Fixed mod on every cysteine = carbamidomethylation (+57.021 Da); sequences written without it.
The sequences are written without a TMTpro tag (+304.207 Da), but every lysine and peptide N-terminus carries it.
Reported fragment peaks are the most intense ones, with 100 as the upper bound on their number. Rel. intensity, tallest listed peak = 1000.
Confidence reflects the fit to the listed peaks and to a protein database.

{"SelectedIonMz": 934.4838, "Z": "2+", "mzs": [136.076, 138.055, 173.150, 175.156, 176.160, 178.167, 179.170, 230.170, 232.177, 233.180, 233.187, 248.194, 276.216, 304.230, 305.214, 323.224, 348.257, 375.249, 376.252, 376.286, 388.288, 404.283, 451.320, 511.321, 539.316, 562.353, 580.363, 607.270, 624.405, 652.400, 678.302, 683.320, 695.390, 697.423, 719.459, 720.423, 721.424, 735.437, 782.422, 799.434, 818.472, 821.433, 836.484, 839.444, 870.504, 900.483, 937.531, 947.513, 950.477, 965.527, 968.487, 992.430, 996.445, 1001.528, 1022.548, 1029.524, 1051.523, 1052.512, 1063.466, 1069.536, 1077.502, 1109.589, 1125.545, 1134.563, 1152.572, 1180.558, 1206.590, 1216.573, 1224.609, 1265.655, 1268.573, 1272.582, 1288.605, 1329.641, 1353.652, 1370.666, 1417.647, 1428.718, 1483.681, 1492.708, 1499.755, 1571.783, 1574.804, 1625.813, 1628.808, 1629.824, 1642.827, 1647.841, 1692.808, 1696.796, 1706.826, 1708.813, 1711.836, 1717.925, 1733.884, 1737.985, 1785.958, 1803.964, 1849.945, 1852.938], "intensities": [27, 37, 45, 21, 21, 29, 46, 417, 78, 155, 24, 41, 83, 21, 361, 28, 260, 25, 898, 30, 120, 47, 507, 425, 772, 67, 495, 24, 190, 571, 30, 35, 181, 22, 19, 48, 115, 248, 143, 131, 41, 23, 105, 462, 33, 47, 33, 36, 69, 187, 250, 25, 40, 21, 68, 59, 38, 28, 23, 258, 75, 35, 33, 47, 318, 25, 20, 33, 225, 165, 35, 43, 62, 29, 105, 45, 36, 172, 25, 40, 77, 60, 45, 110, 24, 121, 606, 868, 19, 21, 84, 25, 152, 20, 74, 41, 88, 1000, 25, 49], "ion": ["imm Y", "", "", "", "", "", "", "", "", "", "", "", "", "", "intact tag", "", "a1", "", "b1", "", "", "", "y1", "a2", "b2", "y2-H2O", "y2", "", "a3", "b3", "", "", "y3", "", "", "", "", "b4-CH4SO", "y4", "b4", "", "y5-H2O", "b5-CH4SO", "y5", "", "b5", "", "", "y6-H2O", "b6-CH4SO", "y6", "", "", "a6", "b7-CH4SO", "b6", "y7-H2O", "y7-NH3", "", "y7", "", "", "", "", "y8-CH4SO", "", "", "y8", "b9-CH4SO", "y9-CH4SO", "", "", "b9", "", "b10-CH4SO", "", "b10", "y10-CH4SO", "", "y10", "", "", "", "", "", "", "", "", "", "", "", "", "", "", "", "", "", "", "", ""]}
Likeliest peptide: AYLM[Oxidation]TEGSDEK - firm
Precursor error: +0.0 ppm | Organism: Homo sapiens | Residues whose order the peaks leave open: none

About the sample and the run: Material from Homo sapiens was analysed. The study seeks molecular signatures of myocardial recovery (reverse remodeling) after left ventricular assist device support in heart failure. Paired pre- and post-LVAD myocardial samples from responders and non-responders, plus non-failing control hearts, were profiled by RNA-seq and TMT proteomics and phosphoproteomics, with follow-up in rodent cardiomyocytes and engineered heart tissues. The proteins underwent trypsin digestion. Instrument of acquisition: Q Exactive HF-X. Charge deconvolution was applied to those fragments whose charge was readable.